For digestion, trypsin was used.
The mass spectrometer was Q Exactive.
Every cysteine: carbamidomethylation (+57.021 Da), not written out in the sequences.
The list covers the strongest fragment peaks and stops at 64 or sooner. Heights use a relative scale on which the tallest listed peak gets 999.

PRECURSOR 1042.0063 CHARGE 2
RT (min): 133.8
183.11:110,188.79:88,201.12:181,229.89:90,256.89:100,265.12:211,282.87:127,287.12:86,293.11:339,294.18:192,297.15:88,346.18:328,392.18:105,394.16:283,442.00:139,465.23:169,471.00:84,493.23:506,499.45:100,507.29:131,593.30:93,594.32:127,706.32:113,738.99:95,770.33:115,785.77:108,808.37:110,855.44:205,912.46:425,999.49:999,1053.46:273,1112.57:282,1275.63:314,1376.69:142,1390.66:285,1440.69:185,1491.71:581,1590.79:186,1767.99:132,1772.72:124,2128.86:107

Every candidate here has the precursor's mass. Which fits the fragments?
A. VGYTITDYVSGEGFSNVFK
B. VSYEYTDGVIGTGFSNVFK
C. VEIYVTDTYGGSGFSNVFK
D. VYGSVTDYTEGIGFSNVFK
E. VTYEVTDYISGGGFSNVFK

Chosen: E (VTYEVTDYISGGGFSNVFK). Matched b and y fragment ions: 3 for A, 3 for B, 4 for C, 3 for D and 14 for E.

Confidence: very strong, 99%
Fragment ions: 294.18 y2+; 507.29 y4+; 594.32 y5+; 855.44 y8+; 912.46 y9+; 999.49 y10+; 1112.57 y11+; 1275.63 y12+; 1390.66 y13+; 1491.71 y14+; 1590.79 y15+; 201.12 b2+; 493.23 b4+; 808.37 b7+; 183.11 b2-H2O+; 346.18 b3-H2O+; 465.23 a4+; 265.12 int(TY); 293.11 int(YE); 392.18 int(YEV); 394.16 int(TYE)